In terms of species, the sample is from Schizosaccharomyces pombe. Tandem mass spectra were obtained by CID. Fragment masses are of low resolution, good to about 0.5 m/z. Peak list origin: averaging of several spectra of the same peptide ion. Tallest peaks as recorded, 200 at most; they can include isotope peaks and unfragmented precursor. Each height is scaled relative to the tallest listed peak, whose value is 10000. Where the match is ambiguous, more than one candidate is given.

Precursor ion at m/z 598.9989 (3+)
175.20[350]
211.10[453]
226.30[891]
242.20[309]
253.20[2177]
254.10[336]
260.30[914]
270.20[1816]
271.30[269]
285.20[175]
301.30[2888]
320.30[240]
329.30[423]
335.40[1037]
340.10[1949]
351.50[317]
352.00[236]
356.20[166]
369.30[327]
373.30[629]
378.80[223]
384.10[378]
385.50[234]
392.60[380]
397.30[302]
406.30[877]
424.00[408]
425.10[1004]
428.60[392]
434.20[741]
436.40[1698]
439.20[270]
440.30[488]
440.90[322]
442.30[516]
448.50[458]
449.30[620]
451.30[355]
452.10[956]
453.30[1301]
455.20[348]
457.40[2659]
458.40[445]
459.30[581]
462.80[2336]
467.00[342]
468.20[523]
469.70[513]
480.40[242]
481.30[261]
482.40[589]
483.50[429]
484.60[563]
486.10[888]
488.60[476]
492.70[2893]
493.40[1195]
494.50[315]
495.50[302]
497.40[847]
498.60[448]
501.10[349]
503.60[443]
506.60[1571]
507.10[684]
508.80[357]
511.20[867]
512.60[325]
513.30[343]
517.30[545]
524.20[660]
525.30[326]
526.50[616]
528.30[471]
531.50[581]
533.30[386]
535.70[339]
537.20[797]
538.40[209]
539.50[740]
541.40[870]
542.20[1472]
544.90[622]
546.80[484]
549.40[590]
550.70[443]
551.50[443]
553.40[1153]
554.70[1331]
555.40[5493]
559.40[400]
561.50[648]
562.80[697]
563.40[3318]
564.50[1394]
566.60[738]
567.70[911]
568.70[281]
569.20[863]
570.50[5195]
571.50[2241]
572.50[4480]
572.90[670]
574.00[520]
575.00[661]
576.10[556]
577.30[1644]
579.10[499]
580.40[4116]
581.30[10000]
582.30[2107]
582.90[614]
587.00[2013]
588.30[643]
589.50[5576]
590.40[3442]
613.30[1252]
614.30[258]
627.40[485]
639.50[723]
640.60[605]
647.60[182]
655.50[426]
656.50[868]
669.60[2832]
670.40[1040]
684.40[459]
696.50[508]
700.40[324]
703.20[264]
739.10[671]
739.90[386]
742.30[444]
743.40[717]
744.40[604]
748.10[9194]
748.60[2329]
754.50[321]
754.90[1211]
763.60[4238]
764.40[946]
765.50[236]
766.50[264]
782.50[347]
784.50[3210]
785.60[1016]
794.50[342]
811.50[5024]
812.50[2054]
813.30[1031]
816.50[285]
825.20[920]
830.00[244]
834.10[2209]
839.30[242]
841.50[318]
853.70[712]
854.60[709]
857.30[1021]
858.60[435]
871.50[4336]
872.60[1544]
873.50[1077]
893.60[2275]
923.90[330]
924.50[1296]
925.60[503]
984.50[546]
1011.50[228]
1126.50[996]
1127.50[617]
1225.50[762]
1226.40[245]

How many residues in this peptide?
It has 17 residues.

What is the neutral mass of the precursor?
1793.975 Da, obtained as 3 × (m/z − 1.00728).

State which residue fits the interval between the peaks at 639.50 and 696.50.
Difference 57.00, in line with glycine (G) (residue mass 57.02).

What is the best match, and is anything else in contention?
LRPGSQGDISDVLRPGK
Confidence: 0.99

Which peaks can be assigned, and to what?
748.10 b14++, 570.50 y5, 811.50 b8, 871.50 y8, 763.60 y15++, 784.50 y7, 301.30 y3, 669.60 y6, 457.40 y4, 462.80 b9++, 571.50 y5 isotope, 812.50 b8 isotope, 270.20 b2, 436.40 y8++, 506.60 b10++, 872.60 y8 isotope, 924.50 b9, 613.30 b12++, 553.40 y5-NH3, 670.40 y6 isotope, 335.40 y6++, 785.60 y7 isotope, 1126.50 b11, 825.20 b16++, 406.30 b8++ or b4-H2O, 497.40 b10-H2O++, 639.50 b6, 1127.50 b11 isotope, 696.50 b7, 925.60 b9 isotope, 458.40 y4 isotope

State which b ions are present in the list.
b2, b6, b7, b8, b9, b10, b11, b12, b14 and b16.

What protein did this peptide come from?
Fructose-1,6-bisphosphatase (fbp1, P09202), residues 156 to 172.